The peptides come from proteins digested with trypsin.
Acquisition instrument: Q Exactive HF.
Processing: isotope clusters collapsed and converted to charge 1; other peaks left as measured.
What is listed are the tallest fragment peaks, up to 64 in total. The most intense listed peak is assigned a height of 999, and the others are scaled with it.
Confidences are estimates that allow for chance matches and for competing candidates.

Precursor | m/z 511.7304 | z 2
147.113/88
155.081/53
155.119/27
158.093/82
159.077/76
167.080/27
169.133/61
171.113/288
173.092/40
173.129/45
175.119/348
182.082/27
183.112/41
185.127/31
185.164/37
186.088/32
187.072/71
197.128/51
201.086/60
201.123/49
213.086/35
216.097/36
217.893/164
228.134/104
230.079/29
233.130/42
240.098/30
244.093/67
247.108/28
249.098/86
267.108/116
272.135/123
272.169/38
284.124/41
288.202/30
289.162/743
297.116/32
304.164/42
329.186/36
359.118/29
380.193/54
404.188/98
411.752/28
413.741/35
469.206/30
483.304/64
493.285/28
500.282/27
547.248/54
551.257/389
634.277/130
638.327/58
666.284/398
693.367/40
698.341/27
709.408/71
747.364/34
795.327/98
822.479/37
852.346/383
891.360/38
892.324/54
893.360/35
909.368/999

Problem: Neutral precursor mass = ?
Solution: 1021.446 Da, which is the difference m/z − 1.00728 multiplied by 2.

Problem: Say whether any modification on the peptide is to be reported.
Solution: None to report.

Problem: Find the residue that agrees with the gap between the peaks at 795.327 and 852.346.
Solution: The observed gap, 57.019, agrees with the residue mass of glycine (G), 57.021.

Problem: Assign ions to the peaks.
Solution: 175.119 is y1 +R; 289.162 is y2 +N; 404.188 is y3 +D; 551.257 is y4 +F; 666.284 is y5 +D; 795.327 is y6 +E; 852.346 is y7 +G; 909.368 is y8 +G; 171.113 is b2 +LG; 228.134 is b3 +G; 158.093 is y1-NH3; 272.135 is y2-NH3; 891.360 is y8-H2O; 159.077 is int GE-CO; 187.072 is int GE; 230.079 is int DN; 244.093 is int GGE; 359.118 is int GGED

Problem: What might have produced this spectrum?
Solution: LGGEDFDNR (very high, 99%)

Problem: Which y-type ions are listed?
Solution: y1, y2, y3, y4, y5, y6, y7 and y8.

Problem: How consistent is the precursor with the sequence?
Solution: -0.2 ppm, based on a calculated m/z of 511.7305.